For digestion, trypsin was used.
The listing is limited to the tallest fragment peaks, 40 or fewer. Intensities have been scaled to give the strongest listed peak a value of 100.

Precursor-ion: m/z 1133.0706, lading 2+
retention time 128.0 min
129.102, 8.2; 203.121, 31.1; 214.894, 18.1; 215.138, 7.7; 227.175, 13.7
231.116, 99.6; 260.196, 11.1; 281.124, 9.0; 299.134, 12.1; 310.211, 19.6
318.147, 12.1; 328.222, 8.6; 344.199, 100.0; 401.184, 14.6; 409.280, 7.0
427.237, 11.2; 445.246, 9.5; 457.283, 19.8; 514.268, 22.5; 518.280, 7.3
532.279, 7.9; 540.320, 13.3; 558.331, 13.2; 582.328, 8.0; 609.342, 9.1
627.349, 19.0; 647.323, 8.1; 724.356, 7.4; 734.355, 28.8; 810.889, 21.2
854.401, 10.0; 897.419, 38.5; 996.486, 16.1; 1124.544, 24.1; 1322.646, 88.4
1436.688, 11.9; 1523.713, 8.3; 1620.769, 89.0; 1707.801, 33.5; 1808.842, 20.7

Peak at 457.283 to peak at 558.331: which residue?
Difference 101.048, in line with threonine (T) (residue mass 101.048).

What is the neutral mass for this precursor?
That works out to 2264.127 Da: (m/z − 1.00728) × 2.

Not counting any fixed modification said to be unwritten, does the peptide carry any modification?
No.

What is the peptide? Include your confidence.
MLVLTSPSNPTGAVYSEEELK - 0.98

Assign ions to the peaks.
260.196 → y2
518.280 → y4
647.323 → y5
734.355 → y6
897.419 → y7
996.486 → y8
1124.544 → y10
1322.646 → y12
1436.688 → y13
1523.713 → y14
1620.769 → y15
810.889 → y15++
1707.801 → y16
854.401 → y16++
1808.842 → y17
344.199 → b3
457.283 → b4
558.331 → b5
129.102 → y1-H2O
540.320 → b5-H2O
627.349 → b6-H2O
215.138 → int. LT
281.124 → int. PSN-H2O
299.134 → int. PSN